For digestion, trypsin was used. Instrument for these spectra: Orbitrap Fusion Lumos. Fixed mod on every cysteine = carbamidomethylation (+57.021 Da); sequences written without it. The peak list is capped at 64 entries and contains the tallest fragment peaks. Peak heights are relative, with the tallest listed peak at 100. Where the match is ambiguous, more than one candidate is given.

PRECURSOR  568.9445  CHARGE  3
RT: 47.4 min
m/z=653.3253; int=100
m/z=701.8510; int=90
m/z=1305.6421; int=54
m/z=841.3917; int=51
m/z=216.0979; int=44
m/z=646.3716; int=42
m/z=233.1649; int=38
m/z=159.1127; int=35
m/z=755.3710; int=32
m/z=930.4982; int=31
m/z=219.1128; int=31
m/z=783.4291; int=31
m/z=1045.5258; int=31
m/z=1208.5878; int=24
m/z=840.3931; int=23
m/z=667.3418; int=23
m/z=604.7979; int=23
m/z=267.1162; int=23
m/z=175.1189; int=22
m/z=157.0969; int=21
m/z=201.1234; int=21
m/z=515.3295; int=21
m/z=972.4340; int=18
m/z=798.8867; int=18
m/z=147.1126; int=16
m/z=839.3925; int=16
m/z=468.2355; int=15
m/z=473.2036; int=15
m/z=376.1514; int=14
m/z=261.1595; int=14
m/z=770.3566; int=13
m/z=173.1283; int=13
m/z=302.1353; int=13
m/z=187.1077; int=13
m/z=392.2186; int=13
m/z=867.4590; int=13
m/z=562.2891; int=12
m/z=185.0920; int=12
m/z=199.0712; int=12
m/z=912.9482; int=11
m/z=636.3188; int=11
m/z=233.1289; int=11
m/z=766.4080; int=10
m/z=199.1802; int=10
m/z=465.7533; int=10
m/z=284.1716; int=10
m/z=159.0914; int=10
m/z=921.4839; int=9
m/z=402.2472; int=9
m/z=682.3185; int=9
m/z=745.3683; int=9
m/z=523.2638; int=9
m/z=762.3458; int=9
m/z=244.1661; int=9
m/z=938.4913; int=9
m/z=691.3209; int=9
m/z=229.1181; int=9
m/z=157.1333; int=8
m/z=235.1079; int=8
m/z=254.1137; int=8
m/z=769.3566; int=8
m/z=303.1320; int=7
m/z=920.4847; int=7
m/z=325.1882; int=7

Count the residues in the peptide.
The peptide is 14 residues long.

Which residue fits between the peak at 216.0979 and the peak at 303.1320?
Observed 87.0341, residue mass 87.0320, matched to serine (S).

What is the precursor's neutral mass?
(m/z − 1.00728) × 3 = 1703.812 Da.

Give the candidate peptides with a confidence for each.
TNSPPYDFHMLNLR
Reliability: 99%

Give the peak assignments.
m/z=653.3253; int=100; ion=y10++
m/z=701.8510; int=90; ion=y11++
m/z=1305.6421; int=54; ion=y10
m/z=841.3917; int=51; ion=?
m/z=216.0979; int=44; ion=b2
m/z=646.3716; int=42; ion=y5
m/z=233.1649; int=38; ion=?
m/z=159.1127; int=35; ion=?
m/z=755.3710; int=32; ion=?
m/z=930.4982; int=31; ion=y7
m/z=219.1128; int=31; ion=?
m/z=783.4291; int=31; ion=y6
m/z=1045.5258; int=31; ion=y8
m/z=1208.5878; int=24; ion=y9
m/z=840.3931; int=23; ion=?
m/z=667.3418; int=23; ion=?
m/z=604.7979; int=23; ion=y9++
m/z=267.1162; int=23; ion=?
m/z=175.1189; int=22; ion=y1
m/z=157.0969; int=21; ion=internal SP-CO
m/z=201.1234; int=21; ion=?
m/z=515.3295; int=21; ion=y4
m/z=972.4340; int=18; ion=?
m/z=798.8867; int=18; ion=?
m/z=147.1126; int=16; ion=?
m/z=839.3925; int=16; ion=?
m/z=468.2355; int=15; ion=y11+++
m/z=473.2036; int=15; ion=internal PPYD
m/z=376.1514; int=14; ion=internal PYD
m/z=261.1595; int=14; ion=?
m/z=770.3566; int=13; ion=?
m/z=173.1283; int=13; ion=?
m/z=302.1353; int=13; ion=?
m/z=187.1077; int=13; ion=?
m/z=392.2186; int=13; ion=y6++
m/z=867.4590; int=13; ion=?
m/z=562.2891; int=12; ion=?
m/z=185.0920; int=12; ion=internal SP
m/z=199.0712; int=12; ion=b2-NH3
m/z=912.9482; int=11; ion=?
m/z=636.3188; int=11; ion=?
m/z=233.1289; int=11; ion=?
m/z=766.4080; int=10; ion=y6-NH3
m/z=199.1802; int=10; ion=?
m/z=465.7533; int=10; ion=y7++
m/z=284.1716; int=10; ion=?
m/z=159.0914; int=10; ion=?
m/z=921.4839; int=9; ion=?
m/z=402.2472; int=9; ion=y3
m/z=682.3185; int=9; ion=?
m/z=745.3683; int=9; ion=y12++
m/z=523.2638; int=9; ion=y8++
m/z=762.3458; int=9; ion=?
m/z=244.1661; int=9; ion=?
m/z=938.4913; int=9; ion=?
m/z=691.3209; int=9; ion=?
m/z=229.1181; int=9; ion=?
m/z=157.1333; int=8; ion=?
m/z=235.1079; int=8; ion=?
m/z=254.1137; int=8; ion=?
m/z=769.3566; int=8; ion=?
m/z=303.1320; int=7; ion=b3
m/z=920.4847; int=7; ion=?
m/z=325.1882; int=7; ion=?